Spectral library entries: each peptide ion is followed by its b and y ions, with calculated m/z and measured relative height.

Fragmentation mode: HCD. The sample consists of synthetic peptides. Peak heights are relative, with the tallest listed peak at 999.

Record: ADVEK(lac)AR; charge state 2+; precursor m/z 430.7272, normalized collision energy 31
175.119[263] "y1"
187.071[299] "b2"
246.156[178] "y2"
286.140[100] "b3"
288.161[63] "y4++"
337.695[190] "y5++"
446.272[547] "y3"
575.315[999] "y4"
615.298[18] "b5"
674.383[573] "y5"
686.336[13] "b6"
789.410[211] "y6"

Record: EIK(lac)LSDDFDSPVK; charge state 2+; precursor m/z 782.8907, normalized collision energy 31
147.113[592] "y1"
243.134[458] "b2"
343.234[452] "y3"
430.266[542] "y4"
443.250[212] "b3"
545.293[148] "y5"
556.334[22] "b4"
660.304[57] "b11++"
661.827[87] "y11++"
692.361[190] "y6"
718.369[18] "y12++"
758.393[17] "b6"
807.388[324] "y7"
873.420[26] "b7"
922.415[256] "y8"
1009.447[999] "y9"
1122.531[489] "y10"
1322.647[291] "y11"

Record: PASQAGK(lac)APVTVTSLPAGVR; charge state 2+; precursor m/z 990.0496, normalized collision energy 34
169.097[108] "b2"
175.119[88] "y1"
256.129[79] "b3"
384.188[143] "b4"
455.225[87] "b5"
499.299[171] "y5"
512.246[42] "b6"
612.383[29] "y6"
684.362[27] "b14++"
699.415[35] "y7"
712.362[63] "b7"
783.400[65] "b8"
800.462[102] "y8"
899.531[48] "y9"
1000.579[100] "y10"
1099.647[21] "y11"
1196.700[999] "y12"
1267.737[403] "y13"
1467.853[78] "y14"
1524.874[191] "y15"
1595.911[130] "y16"
1723.970[14] "y17"

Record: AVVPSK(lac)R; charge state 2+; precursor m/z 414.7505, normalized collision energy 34
171.113[382] "b2"
175.119[97] "y1"
270.181[18] "b3"
280.164[279] "y4++"
329.698[9] "y5++"
375.235[27] "y2"
462.267[162] "y3"
559.320[999] "y4"
658.388[225] "y5"
757.457[4] "y6"

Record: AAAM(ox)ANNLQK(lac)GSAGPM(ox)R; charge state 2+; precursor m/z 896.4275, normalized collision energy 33
143.081[247] "b2"
175.119[520] "y1"
214.119[573] "b3"
361.154[462] "b4"
419.207[208] "y3"
476.229[695] "y4"
547.266[238] "y5"
634.298[280] "y6"
691.319[999] "y7"
773.361[202] "b8"
891.435[576] "y8"
901.420[156] "b9"
1019.494[704] "y9"
1132.578[354] "y10"
1246.621[361] "y11"
1360.664[257] "y12"
1431.701[242] "y13"

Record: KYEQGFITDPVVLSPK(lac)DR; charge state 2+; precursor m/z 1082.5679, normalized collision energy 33
175.119[102] "y1"
290.146[12] "y2"
292.166[21] "b2"
421.208[40] "b3"
549.267[19] "b4"
587.315[91] "y4"
606.288[15] "b5"
674.347[120] "y5"
753.357[45] "b6"
787.431[112] "y6"
866.441[54] "b7"
886.499[65] "y7"
967.488[20] "b8"
985.568[15] "y8"
1082.620[999] "y9"
1197.647[95] "y10"
1278.636[17] "b11"
1298.695[224] "y11"
1377.705[19] "b12"
1411.779[114] "y12"
1490.789[14] "b13"
1558.848[51] "y13"
1577.821[10] "b14"
1615.869[103] "y14"
1743.928[32] "y15"
1872.970[12] "y16"
1990.017[6] "b17"

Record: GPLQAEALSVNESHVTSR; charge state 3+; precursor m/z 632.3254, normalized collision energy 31
155.081[999] "b2"
175.119[540] "y1"
262.151[304] "y2"
268.166[208] "b3"
363.199[103] "y3"
396.224[270] "b4"
462.267[71] "y4"
465.225[118] "y8++"
467.261[17] "b5"
514.760[73] "y9++"
558.276[248] "y10++"
599.326[178] "y5"
614.818[259] "y11++"
650.336[280] "y12++"
667.341[36] "b7"
686.358[69] "y6"
714.857[23] "y13++"
750.376[299] "y14++"
780.425[20] "b8"
814.405[10] "y15++"
815.401[168] "y7"
867.457[16] "b9"
870.947[65] "y16++"
919.474[35] "y17++"
929.444[359] "y8"
1028.512[47] "y9"
1115.544[295] "y10"
1428.708[17] "y13"
1499.745[11] "y14"

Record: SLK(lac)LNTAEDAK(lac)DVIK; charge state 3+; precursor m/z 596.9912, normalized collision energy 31
147.113[999] "y1"
201.123[594] "b2"
260.197[372] "y2"
314.687[90] "b5++"
337.708[121] "y5++"
359.265[199] "y3"
365.211[259] "b6++"
373.226[306] "y6++"
400.729[7] "b7++"
401.239[561] "b3"
430.740[68] "y7++"
474.292[222] "y4"
495.261[62] "y8++"
514.324[273] "b4"
530.780[84] "y9++"
628.366[80] "b5"
674.408[377] "y5"
715.854[49] "b12++"
729.414[272] "b6"
745.445[244] "y6"
800.451[39] "b7"
860.472[532] "y7"
989.515[945] "y8"
1044.521[38] "b9"
1060.552[188] "y9"

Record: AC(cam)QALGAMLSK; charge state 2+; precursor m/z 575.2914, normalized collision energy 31
147.113[422] "y1"
232.075[374] "b2"
234.145[188] "y2"
347.229[999] "y3"
360.134[165] "b3"
360.210[20] "y7++"
431.171[117] "b4"
459.758[15] "y9++"
478.269[107] "y4"
539.773[22] "y10++"
544.255[120] "b5"
549.307[51] "y5"
606.328[330] "y6"
672.313[102] "b7"
719.412[265] "y7"
790.449[270] "y8"
803.354[9] "b8"
918.508[140] "y9"
1078.538[8] "y10"

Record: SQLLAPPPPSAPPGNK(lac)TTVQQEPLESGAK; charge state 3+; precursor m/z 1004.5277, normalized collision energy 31
147.113[448] "y1"
216.098[682] "b2"
218.150[29] "y2"
275.171[77] "y3"
329.182[536] "b3"
351.195[54] "y7++"
362.203[531] "y4"
442.266[203] "b4"
479.746[139] "y9++"
491.246[180] "y5"
513.303[895] "b5"
593.309[336] "y11++"
610.356[107] "b6"
694.357[164] "y13++"
701.383[999] "y7"
707.409[20] "b7"
794.415[24] "y14++"
830.425[255] "y8"
977.000[849] "y18++"
988.546[69] "b10"
1059.583[533] "b11"
1086.543[250] "y10"
1091.579[17] "b21++"
1153.087[489] "y22++"
1185.611[76] "y11"
1201.614[120] "y23++"
1204.626[28] "b23++"
1250.140[901] "y24++"
1286.659[150] "y12"
1387.706[30] "y13"
1462.772[37] "y28++"

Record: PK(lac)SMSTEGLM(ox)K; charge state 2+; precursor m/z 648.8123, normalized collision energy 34
147.113[728] "y1"
294.148[479] "y2"
298.176[999] "b2"
385.208[379] "b3"
407.232[102] "y3"
464.254[294] "y4"
516.249[135] "b4"
593.296[103] "y5"
603.281[86] "b5"
781.376[177] "y7"
890.392[186] "b8"
912.417[192] "y8"
999.449[674] "y9"
1199.565[206] "y10"

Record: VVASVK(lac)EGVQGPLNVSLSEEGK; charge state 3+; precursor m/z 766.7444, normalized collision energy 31
147.113[140] "y1"
199.144[401] "b2"
204.134[168] "y2"
270.181[125] "b3"
333.177[87] "y3"
357.213[158] "b4"
421.735[34] "b8++"
462.219[107] "y4"
535.298[54] "b10++"
549.251[360] "y5"
563.809[37] "b11++"
586.812[98] "y11++"
615.322[58] "y12++"
656.398[89] "b6"
662.336[208] "y6"
679.352[32] "y13++"
749.368[999] "y7"
757.396[22] "y15++"
785.440[77] "b7"
842.462[137] "b8"
848.436[291] "y8"
921.976[9] "y17++"
941.530[71] "b9"
962.479[312] "y9"
1015.026[22] "y19++"
1050.545[66] "y20++"
1069.589[11] "b10"
1075.563[107] "y10"
1076.560[26] "b21++"
1126.610[72] "b11"
1172.616[141] "y11"
1229.637[316] "y12"
1357.696[17] "y13"
1513.786[12] "y15"
1642.828[16] "y16"

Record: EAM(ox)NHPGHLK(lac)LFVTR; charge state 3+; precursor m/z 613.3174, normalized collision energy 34
175.119[736] "y1"
201.087[92] "b2"
276.167[121] "y2"
348.122[59] "b3"
375.235[171] "y3"
418.255[78] "y6++"
445.682[67] "b8++"
474.797[99] "y7++"
522.303[619] "y4"
543.327[301] "y8++"
571.838[91] "y9++"
602.282[129] "b10++"
620.364[999] "y10++"
635.388[985] "y5"
658.824[76] "b11++"
688.893[139] "y11++"
745.915[86] "y12++"
835.504[731] "y6"
854.951[69] "y14++"
948.588[501] "y7"
1142.668[72] "y9"
1239.721[339] "y10"